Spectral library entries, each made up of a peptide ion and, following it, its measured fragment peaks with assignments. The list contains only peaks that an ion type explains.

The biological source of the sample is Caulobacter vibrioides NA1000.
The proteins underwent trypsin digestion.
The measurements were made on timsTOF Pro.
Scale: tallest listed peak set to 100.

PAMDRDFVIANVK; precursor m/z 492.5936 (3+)
  343.649 [16] (b6²⁺)
  431.265 [17] (y4)
  466.718 [15] (b8²⁺)
  523.267 [6] (b9²⁺)
  531.299 [8] (y9²⁺)
  544.341 [23] (y5)
  643.419 [15] (y6)
  654.340 [56] (y11²⁺)
  681.360 [7] (y12-NH3²⁺)
  686.299 [6] (b6)
  689.860 [92] (y12²⁺)
  833.363 [23] (b7)
  904.430 [7] (a8)
  932.428 [18] (b8)
  1116.542 [30] (b10)
  1307.675 [100] (y11)
  1475.769 [76] (parent)
Conf.: 0.99

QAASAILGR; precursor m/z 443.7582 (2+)
  232.138 [21] (y2)
  272.161 [8] (internal SAI)
  299.685 [10] (y6-H2O²⁺)
  345.224 [52] (y3)
  458.307 [90] (y4)
  529.346 [72] (y5)
  616.376 [54] (y6)
  669.396 [10] (y7-H2O)
  687.413 [100] (y7)
  758.448 [28] (y8)
Conf.: 0.99

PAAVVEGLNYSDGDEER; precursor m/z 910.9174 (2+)
  311.208 [2] (a4)
  339.201 [7] (b4)
  433.201 [1] (y3)
  438.272 [5] (b5)
  567.314 [8] (b6)
  605.253 [3] (y5)
  624.335 [2] (b7)
  720.272 [2] (y6)
  737.416 [6] (b8)
  807.313 [3] (y7)
  826.874 [1] (y15²⁺)
  851.464 [2] (b9)
  970.374 [2] (y8)
  1084.419 [4] (y9)
  1197.493 [2] (y10)
  1254.529 [2] (y11)
  1482.639 [1] (y13)
  1820.828 [100] (parent)
Conf.: 0.99

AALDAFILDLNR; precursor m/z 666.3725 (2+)
  371.194 [9] (b4)
  402.249 [17] (y3)
  442.230 [23] (b5)
  517.275 [27] (y4)
  589.301 [10] (b6)
  630.355 [100] (y5)
  743.437 [47] (y6)
  890.516 [77] (y7)
  961.549 [28] (y8)
  1059.554 [10] (y9-NH3)
  1076.568 [57] (y9)
Conf.: 0.99